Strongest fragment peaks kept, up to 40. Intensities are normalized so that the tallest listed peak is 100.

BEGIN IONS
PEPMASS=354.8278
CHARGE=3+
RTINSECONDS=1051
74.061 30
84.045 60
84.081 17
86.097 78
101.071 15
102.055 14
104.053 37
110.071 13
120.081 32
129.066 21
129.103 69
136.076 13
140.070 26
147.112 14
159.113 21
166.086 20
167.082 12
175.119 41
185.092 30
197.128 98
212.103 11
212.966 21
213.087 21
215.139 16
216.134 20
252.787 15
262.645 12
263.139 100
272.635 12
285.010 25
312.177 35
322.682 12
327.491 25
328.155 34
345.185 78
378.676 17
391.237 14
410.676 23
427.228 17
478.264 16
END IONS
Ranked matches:
1. ELM[Oxidation]ETMHR - 80%
2. ELMETM[Oxidation]HR - 15%
Localization is not certain.
Species: Bos taurus
Neutral mass: 1061.462 Da
Explained peaks for the first candidate:
imm. L/I: 86.097
imm. E-H2O: 84.045
y_1+: 175.119
imm. M: 104.053
y_2+: 312.177
y_5-H2O++: 328.155
imm. T: 74.061
y_6++: 410.676
y_6-CH4SO++: 378.676
a_2+: 215.139
a_1+: 102.055
imm. H: 110.071
y_4++: 272.635

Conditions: organism=Bos taurus. Sample conditions: strain: German Holstein; material: kidney cortex and medulla; medium: total mixed ration, 15% crude protein. The peptides come from proteins digested with trypsin. Tandem mass spectra were obtained on Q Exactive HF.